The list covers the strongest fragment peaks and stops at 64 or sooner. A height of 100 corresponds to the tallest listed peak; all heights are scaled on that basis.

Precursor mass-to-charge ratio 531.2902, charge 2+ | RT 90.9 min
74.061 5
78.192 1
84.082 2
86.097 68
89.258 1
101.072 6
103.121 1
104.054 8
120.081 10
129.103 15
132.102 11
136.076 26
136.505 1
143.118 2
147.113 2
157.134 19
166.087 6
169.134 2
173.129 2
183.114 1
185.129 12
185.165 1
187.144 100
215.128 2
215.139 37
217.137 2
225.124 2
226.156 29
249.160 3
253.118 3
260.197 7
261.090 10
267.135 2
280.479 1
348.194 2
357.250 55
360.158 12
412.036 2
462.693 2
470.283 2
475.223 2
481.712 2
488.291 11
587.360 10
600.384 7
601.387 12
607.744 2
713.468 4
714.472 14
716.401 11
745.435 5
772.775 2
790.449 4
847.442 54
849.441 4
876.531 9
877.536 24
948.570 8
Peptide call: TLMEVMPKI
ID confidence: 99%
Alternative assignments: none
Elemental formula: C47H84N10O13S2 | Precursor mass error: -0.2 ppm | Cleavages seen: 7 of 8 | From protein: Cytoplasmic FMR1-interacting protein 1 (CYFIP1, Q7L576) | Location: 951-959 | Organism: Homo sapiens | Neutral mass: 1060.566 Da | Order taken from the database: T1-L2
What each peak is:
m/z 74.061: a_1
m/z 84.082: immonium K-NH3
m/z 86.097: immonium L/I
m/z 104.054: immonium M
m/z 132.102: y_1
m/z 187.144: a_2
m/z 215.139: b_2
m/z 226.156: internal-PK
m/z 260.197: y_2
m/z 261.090: internal-ME
m/z 357.250: y_3
m/z 360.158: internal-MEV
m/z 470.283: y_4-H2O
m/z 475.223: b_4
m/z 488.291: y_4
m/z 587.360: y_5
m/z 716.401: y_6
m/z 847.442: y_7
Another precursor seems to contribute: LAYLQRIAL/2 at m/z 530.83, with b_2 185.129, b_3 348.194, y_5 600.384, y_6 713.468, b_6 745.435, y_7 876.531

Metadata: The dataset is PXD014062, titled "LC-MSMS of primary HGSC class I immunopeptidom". This one is from Homo sapiens. Sample details: material: ovarian tumor tissue; clinical group: high-grade serous ovarian carcinoma; extract: MHC class I immunoprecipitated peptides (W6/32). Measurement was carried out with no protease digestion. These spectra were measured on Q Exactive HF.